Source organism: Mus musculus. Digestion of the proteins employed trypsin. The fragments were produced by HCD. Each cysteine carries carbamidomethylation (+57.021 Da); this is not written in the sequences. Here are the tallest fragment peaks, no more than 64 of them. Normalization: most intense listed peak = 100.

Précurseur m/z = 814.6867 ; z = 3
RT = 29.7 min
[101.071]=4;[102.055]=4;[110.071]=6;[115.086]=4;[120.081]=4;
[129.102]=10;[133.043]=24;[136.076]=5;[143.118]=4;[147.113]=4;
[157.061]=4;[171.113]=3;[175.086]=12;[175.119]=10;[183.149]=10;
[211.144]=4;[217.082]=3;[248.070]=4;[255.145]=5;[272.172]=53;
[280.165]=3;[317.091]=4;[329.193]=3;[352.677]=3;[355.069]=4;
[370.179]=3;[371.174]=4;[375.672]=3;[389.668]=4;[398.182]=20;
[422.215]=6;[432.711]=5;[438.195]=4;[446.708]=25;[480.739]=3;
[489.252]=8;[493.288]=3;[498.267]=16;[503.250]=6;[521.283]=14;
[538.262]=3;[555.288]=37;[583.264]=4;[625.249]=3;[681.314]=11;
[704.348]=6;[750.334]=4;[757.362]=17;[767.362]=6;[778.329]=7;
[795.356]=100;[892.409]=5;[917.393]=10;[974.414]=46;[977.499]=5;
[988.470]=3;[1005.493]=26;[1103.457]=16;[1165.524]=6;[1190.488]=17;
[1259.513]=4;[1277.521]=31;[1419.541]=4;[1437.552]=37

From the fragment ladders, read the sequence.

The neutral mass is 2441.038 Da for the 3+ precursor at m/z 814.6867.

y-ion ladder, read starting at the C-terminus, from H2O plus a proton (19.018):
y1 175.119: +156.101 = R
y2 272.172: +97.053 = P
y4 498.267: +226.095 = maybe E + P; order not shown
y5 555.288: +57.021 = G
y? 757.362: +202.074 = maybe A + M, or D + S; order not shown
y? 917.393: +160.031 = C(+57.02)
y? 974.414: +57.021 = G
y? 1103.457: +129.043 = E
y? 1190.488: +87.031 = S
y? 1277.521: +87.033 = S
y? 1437.552: +160.031 = C(+57.02)
What is left from the last y ion to MH+: 1004.49 = a gap that this step does not resolve

Starting from a proton (1.007), the b series reads from the N-terminus:
b2 171.113: +170.106 = maybe A + V, or G + L/I; order not shown
b4 422.215: +251.102 = maybe H + N; order not shown
b5 521.283: +99.068 = V
b6 681.314: +160.031 = C(+57.02)
b7 795.356: +114.042 = N
b8 892.409: +97.053 = P
b9 1005.493: +113.084 = L/I
b10 1165.524: +160.031 = C(+57.02)

That gives {170.106}{251.102}VCNPLCSSEGC{202.074}G{226.095}PR; these steps do not settle the rest. Leu and Ile weigh the same, so both are written L.

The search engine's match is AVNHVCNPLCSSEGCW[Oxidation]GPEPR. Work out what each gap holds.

AV accounts for the 170.106 gap (calc. 170.106).
NH accounts for the 251.102 gap (calc. 251.102).
W[Oxidation] accounts for the 202.074 gap (calc. 202.074).
PE accounts for the 226.095 gap (calc. 226.095).
Its calculated mass is 2441.031 Da, and the precursor gives 2441.038.

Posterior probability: 0.90
Annotation: {"y1": 175.119, "y2": 272.172, "y4": 498.267, "y5": 555.288, "y6": 757.362, "y7": 917.393, "y8": 974.414, "y9": 1103.457, "y10": 1190.488, "y11": 1277.521, "y12": 1437.552, "b2": 171.113, "b4": 422.215, "b5": 521.283, "b6": 681.314, "b7": 795.356, "b7^2+": 398.182, "b8": 892.409, "b8^2+": 446.708, "b9": 1005.493, "b9^2+": 503.250, "b10": 1165.524, "b10^2+": 583.264, "y2-NH3": 255.145, "y5-NH3": 538.262, "y6-H2O^2+": 370.179, "y11-H2O": 1259.513, "y12-H2O": 1419.541, "b7-NH3": 778.329, "b7-NH3^2+": 389.668, "b8-NH3^2+": 438.195, "b9-NH3": 988.470, "a2": 143.118, "a5": 493.288, "a7": 767.362, "a9": 977.499, "internal PL-CO": 183.149, "internal PL": 211.144, "internal SE": 217.082, "internal CS": 248.070, "internal PLC": 371.174, "immonium E": 102.055, "immonium H": 110.071, "immonium C(cam)": 133.043}